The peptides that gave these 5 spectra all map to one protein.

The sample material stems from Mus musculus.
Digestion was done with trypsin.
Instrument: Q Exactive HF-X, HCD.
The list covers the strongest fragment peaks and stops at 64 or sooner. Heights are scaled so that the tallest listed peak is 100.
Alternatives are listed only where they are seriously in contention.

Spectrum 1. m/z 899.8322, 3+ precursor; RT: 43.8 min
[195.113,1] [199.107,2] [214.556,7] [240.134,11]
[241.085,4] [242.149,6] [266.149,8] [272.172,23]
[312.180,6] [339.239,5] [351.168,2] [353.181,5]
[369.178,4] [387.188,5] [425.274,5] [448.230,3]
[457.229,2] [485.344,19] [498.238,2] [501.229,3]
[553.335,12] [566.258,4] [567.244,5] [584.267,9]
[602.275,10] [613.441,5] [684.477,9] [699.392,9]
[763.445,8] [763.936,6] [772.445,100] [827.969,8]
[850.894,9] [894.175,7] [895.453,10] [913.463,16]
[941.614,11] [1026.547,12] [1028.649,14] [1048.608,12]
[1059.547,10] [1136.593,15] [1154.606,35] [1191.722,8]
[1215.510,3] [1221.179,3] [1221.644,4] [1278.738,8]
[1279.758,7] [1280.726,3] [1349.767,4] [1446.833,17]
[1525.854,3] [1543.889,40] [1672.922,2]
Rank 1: EKENTPTILQPPASYSGTVAKPLKK (confidence 0.99)
Ions assigned:
| m/z | ion |
|---|---|
| 195.113 | internal PP |
| 199.107 | internal TP |
| 240.134 | b2-H2O+ |
| 242.149 | internal LQ |
| 266.149 | internal PPA |
| 339.239 | internal KPL |
| 353.181 | internal PPAS |
| 369.178 | b3-H2O+ |
| 387.188 | b3+ |
| 425.274 | internal PTIL |
| 448.230 | b8-H2O++ |
| 485.344 | y4+ |
| 501.229 | b4+ |
| 553.335 | internal PTILQ |
| 584.267 | b5-H2O+ |
| 602.275 | b5+ |
| 613.441 | y5+ |
| 684.477 | y6+ |
| 763.445 | y15-H2O++ |
| 763.936 | y15-NH3++ |
| 772.445 | y15++ |
| 827.969 | y16-NH3++ |
| 895.453 | b8-H2O+ |
| 913.463 | b8+ |
| 941.614 | y9+ |
| 1026.547 | b9+ |
| 1028.649 | y10+ |
| 1048.608 | y20++ |
| 1136.593 | b10-H2O+ |
| 1154.606 | b10+ |
| 1278.738 | y12+ |
| 1349.767 | y13+ |
| 1446.833 | y14+ |
| 1543.889 | y15+ |

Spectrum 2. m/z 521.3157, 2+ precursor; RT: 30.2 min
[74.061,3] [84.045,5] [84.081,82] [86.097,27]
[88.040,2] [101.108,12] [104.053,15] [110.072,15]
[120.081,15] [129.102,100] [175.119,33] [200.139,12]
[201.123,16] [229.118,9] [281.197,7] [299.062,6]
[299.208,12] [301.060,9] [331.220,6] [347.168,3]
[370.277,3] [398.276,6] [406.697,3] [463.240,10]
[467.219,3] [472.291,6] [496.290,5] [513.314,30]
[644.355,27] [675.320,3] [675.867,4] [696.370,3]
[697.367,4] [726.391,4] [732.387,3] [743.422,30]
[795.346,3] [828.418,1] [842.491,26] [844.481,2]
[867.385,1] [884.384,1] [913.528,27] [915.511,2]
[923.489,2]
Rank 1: KAVVMPLQR (confidence 0.99)
Ions assigned:
| m/z | ion |
|---|---|
| 84.045 | imm(Q-NH3) |
| 84.081 | imm(K-NH3) |
| 86.097 | imm(L/I) |
| 101.108 | a1+ |
| 104.053 | imm(M) |
| 175.119 | y1+ |
| 200.139 | b2+ |
| 281.197 | b3-H2O+ |
| 299.208 | b3+ |
| 398.276 | b4+ |
| 496.290 | y4-NH3+ |
| 513.314 | y4+ |
| 644.355 | y5+ |
| 726.391 | y6-NH3+ |
| 743.422 | y6+ |
| 842.491 | y7+ |
| 913.528 | y8+ |

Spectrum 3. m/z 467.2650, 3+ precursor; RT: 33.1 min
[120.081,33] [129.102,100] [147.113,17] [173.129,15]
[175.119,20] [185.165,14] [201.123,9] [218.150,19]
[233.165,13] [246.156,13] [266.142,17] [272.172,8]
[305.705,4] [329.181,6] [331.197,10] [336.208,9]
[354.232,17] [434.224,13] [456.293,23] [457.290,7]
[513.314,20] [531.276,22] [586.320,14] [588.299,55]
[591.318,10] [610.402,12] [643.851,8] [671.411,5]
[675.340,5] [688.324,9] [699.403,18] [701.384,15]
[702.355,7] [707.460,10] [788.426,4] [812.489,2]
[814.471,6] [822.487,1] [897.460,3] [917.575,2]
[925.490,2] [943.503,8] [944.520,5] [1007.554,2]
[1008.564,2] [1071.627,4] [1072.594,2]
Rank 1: LSQKELLGPSEAK (confidence 0.99)
Ions assigned:
| m/z | ion |
|---|---|
| 129.102 | y1-H2O+ |
| 147.113 | y1+ |
| 173.129 | a2+ |
| 201.123 | b2+ |
| 218.150 | y2+ |
| 266.142 | y5++ |
| 329.181 | b3+ |
| 434.224 | y4+ |
| 531.276 | y5+ |
| 586.320 | b5+ |
| 588.299 | y6+ |
| 643.851 | y12++ |
| 671.411 | a6+ |
| 699.403 | b6+ |
| 701.384 | y7+ |
| 812.489 | b7+ |
| 814.471 | y8+ |
| 925.490 | y9-H2O+ |
| 943.503 | y9+ |

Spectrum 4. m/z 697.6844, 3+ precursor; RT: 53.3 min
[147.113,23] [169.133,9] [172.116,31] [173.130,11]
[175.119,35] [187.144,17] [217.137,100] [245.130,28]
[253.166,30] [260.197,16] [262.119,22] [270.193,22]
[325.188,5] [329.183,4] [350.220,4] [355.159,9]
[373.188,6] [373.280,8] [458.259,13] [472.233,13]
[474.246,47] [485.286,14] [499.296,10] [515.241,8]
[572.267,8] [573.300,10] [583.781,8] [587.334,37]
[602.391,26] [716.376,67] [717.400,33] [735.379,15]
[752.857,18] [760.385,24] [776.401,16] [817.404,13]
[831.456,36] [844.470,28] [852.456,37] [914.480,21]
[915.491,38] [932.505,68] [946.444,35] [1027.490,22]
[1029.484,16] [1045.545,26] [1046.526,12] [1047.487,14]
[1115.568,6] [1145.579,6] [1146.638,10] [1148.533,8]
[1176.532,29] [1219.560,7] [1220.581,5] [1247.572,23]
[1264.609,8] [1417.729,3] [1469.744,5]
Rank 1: LRPFMDGETEAKELPCVR (confidence 0.99)
Ions assigned:
| m/z | ion |
|---|---|
| 175.119 | y1+ |
| 253.166 | b2-NH3+ |
| 270.193 | b2+ |
| 329.183 | internal EAK |
| 350.220 | b3-NH3+ |
| 458.259 | y8++ |
| 474.246 | y4+ |
| 515.241 | b9-H2O++ |
| 573.300 | y10++ |
| 587.334 | y5+ |
| 716.376 | y6+ |
| 752.857 | b13++ |
| 760.385 | b6+ |
| 817.404 | b7+ |
| 844.470 | y7+ |
| 946.444 | b8+ |
| 1029.484 | b9-H2O+ |
| 1047.487 | b9+ |
| 1148.533 | a10+ |
| 1176.532 | b10+ |
| 1247.572 | b11+ |
Further peaks fit a co-eluting peptide: MIQDGKGDVTITNDGATILK/3 at m/z 697.37, with y1+ 147.113, b2+ 245.130, y2+ 260.197, b3+ 373.188, y3+ 373.280, y6+ 602.391, y8+ 831.456, y9+ 932.505, y11+ 1146.638

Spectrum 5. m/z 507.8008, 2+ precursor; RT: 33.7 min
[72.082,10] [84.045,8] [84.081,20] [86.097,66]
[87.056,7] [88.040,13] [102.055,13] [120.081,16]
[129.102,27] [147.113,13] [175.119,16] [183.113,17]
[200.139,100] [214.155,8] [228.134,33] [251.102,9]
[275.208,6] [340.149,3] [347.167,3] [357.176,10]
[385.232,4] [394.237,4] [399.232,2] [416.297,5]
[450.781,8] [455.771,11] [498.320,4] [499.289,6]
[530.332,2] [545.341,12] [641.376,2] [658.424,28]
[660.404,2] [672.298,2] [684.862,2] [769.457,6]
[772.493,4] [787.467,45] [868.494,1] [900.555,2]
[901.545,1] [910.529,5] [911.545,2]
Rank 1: NLEIERLK (confidence 0.99)
Ions assigned:
| m/z | ion |
|---|---|
| 84.045 | imm(E-H2O) |
| 84.081 | imm(K-NH3) |
| 86.097 | imm(L/I) |
| 87.056 | a1+ |
| 102.055 | imm(E) |
| 129.102 | y1-H2O+ |
| 147.113 | y1+ |
| 200.139 | a2+ |
| 228.134 | b2+ |
| 340.149 | b3-NH3+ |
| 357.176 | b3+ |
| 385.232 | y6-H2O++ |
| 394.237 | y6++ |
| 399.232 | internal IER |
| 416.297 | y3+ |
| 450.781 | y7++ |
| 499.289 | parent-NH3++ |
| 545.341 | y4+ |
| 658.424 | y5+ |
| 769.457 | y6-H2O+ |
| 787.467 | y6+ |
| 868.494 | b7+ |
| 900.555 | y7+ |

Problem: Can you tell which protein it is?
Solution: Kinesin-like protein KIF22 (Kif22, Q3V300).

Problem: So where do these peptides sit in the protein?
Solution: LRPFMDGETEAKELPCVR (45-62), LSQKELLGPSEAK (383-395), NLEIERLK (474-481), EKENTPTILQPPASYSGTVAKPLKK (501-525), KAVVMPLQR (525-533).

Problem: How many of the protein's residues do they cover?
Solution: 72 out of 660 residues (11%).